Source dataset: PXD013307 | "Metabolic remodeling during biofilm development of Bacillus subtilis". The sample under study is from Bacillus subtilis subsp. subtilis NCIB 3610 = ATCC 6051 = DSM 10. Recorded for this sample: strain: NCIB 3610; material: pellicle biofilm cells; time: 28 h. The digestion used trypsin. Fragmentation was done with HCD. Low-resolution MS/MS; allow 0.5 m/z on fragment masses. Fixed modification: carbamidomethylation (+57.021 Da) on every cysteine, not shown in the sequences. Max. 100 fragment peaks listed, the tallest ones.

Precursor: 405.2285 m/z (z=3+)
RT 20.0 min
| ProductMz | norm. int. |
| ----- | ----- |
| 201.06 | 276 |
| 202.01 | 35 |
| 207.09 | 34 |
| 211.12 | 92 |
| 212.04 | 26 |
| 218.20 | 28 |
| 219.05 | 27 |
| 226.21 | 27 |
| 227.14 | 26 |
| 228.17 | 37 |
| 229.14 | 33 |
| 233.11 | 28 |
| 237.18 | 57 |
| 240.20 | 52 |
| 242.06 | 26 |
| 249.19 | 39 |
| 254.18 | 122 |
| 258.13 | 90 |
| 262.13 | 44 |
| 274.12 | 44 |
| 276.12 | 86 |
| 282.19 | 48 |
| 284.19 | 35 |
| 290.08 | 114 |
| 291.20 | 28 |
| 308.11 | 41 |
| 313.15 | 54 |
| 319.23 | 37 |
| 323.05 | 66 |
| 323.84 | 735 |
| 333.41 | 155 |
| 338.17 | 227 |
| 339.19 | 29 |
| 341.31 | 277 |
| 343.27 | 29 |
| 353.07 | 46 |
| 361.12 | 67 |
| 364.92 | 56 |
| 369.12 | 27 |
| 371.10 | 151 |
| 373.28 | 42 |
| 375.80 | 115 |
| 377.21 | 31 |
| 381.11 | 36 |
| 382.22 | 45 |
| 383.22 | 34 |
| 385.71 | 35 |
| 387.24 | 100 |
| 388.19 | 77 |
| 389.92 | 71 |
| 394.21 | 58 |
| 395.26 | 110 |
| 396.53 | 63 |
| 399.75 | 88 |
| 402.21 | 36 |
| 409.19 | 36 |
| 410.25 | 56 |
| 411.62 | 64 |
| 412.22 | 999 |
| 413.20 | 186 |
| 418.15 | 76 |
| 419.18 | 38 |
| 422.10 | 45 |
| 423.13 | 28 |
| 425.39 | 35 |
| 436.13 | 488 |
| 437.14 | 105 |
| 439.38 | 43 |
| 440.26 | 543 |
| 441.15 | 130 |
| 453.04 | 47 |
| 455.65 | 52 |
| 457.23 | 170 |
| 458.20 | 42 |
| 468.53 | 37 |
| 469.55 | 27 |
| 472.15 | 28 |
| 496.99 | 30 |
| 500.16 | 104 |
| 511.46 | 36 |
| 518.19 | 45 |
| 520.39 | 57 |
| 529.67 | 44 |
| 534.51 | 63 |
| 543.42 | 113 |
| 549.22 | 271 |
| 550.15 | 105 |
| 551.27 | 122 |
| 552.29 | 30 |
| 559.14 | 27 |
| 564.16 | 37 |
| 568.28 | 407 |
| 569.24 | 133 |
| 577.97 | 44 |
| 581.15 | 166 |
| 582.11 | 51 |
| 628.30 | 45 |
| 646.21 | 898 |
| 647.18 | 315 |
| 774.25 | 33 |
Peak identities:
  276.12 y2+ +EK
  436.13 y3+ +C
  549.22 y4+ +I
  646.21 y5+ +P
  323.84 y5++
  254.18 b2+ +RP
  440.26 b4+ +SV
  568.28 b5+ +K
  333.41 b6++ +P
  258.13 y2-H2O+
  412.22 a4+
  441.15 b4+ isotope
  550.15 y4+ isotope
  569.24 b5+ isotope
  647.18 y5+ isotope
Potential peptides:
  RPSVKPICEK (very high, 99%)
Modifications: only the fixed ones
Formula: C52H92N16O15S
Calculated mass: 1212.6649 Da
Matched intensity: 51%
Bond coverage: 6 of 9
Source protein: Large ribosomal subunit protein bL36 (rpmJ, P20278)
Observed mass: 1212.664 Da